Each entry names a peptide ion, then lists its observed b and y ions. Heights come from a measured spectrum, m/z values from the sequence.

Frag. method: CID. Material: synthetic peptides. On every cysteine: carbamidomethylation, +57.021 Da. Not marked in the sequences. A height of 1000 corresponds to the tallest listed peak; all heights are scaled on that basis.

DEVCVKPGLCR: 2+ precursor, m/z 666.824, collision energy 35
245.077   111 [b2]
335.150   16 [y2]
344.145   79 [b3]
448.234   16 [y3]
495.255   206 [y8++]
504.176   143 [b4]
505.255   63 [y4]
544.789   587 [y9++]
602.308   1000 [y5]
603.244   238 [b5]
609.310   270 [y10++]
730.403   428 [y6]
731.339   95 [b6]
828.392   16 [b7]
829.471   206 [y7]
989.502   159 [y8]
1088.570   16 [y9]

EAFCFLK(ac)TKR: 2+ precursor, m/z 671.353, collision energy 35
201.087   30 [b2]
303.214   110 [y2]
344.229   20 [y5++]
348.155   80 [b3]
404.262   280 [y3]
417.763   130 [y6++]
497.779   230 [y7++]
508.186   80 [b4]
520.250   190 [b8++]
571.313   1000 [y8++]
574.367   530 [y4]
584.297   40 [b9++]
606.832   710 [y9++]
655.254   170 [b5]
687.451   610 [y5]
768.339   110 [b6]
834.520   580 [y6]
938.444   90 [b7]
994.550   450 [y7]
1039.492   60 [b8]
1141.619   60 [y8]
1167.587   90 [b9]
1212.656   80 [y9]

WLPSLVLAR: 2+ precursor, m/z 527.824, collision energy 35
300.171   340 [b2]
359.240   20 [y3]
378.242   350 [y7++]
458.309   30 [y4]
571.393   10 [y5]
597.340   20 [b5]
658.425   20 [y6]
755.477   1000 [y7]
809.492   10 [b7]

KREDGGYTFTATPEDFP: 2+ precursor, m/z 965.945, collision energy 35
507.209   10 [y4]
527.751   10 [b9++]
529.273   110 [b4]
578.275   20 [b10++]
586.294   40 [b5]
604.261   200 [y5]
613.794   20 [b11++]
643.316   50 [b6]
664.318   50 [b12++]
705.309   90 [y6]
712.844   10 [b13++]
776.346   30 [y7]
777.365   110 [b14++]
806.379   60 [b7]
834.879   1000 [b15++]
877.394   60 [y8]
901.897   150 [y16++]
907.427   100 [b8]
908.413   870 [b16++]
1024.462   20 [y9]
1054.495   100 [b9]
1125.510   20 [y10]
1155.543   40 [b10]
1226.580   210 [b11]
1288.573   10 [y11]
1327.628   290 [b12]
1402.616   60 [y13]
1553.723   20 [b14]
1668.750   50 [b15]

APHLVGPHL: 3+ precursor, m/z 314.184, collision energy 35
132.102   40 [y1]
210.124   40 [b4++]
212.121   20 [y4++]
259.658   90 [b5++]
261.655   20 [y5++]
269.161   30 [y2]
288.169   20 [b6++]
306.156   80 [b3]
366.214   30 [y3]
386.727   110 [y7++]
405.224   270 [b8++]
419.240   50 [b4]
423.235   270 [y4]
435.253   1000 [y8++]
522.303   40 [y5]

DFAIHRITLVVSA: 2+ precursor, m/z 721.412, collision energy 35
276.155   20 [y3]
375.224   10 [y4]
477.761   30 [b8++]
488.308   10 [y5]
534.303   210 [b9++]
554.846   20 [y10++]
584.283   980 [b5]
589.356   20 [y6]
590.364   10 [y11++]
633.372   1000 [b11++]
663.898   20 [y12++]
676.888   430 [b12++]
702.440   20 [y7]
740.384   20 [b6]
853.468   50 [b7]
858.541   30 [y8]
954.516   50 [b8]
995.600   30 [y9]
1067.600   90 [b9]
1166.668   120 [b10]
1265.736   20 [b11]

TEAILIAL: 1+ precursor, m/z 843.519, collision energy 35
302.135   50 [b3]
415.219   90 [b4]
429.307   40 [y4]
528.303   460 [b5]
542.391   50 [y5]
613.428   150 [y6]
641.387   960 [b6]
712.424   1000 [b7]

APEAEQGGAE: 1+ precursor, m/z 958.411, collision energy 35
298.140   140 [b3]
369.177   20 [b4]
461.199   120 [y5]
498.219   90 [b5]
590.242   50 [y6]
626.278   450 [b6]
661.279   70 [y7]
683.299   160 [b7]
740.321   220 [b8]
790.321   60 [y8]
811.358   1000 [b9]
887.374   120 [y9]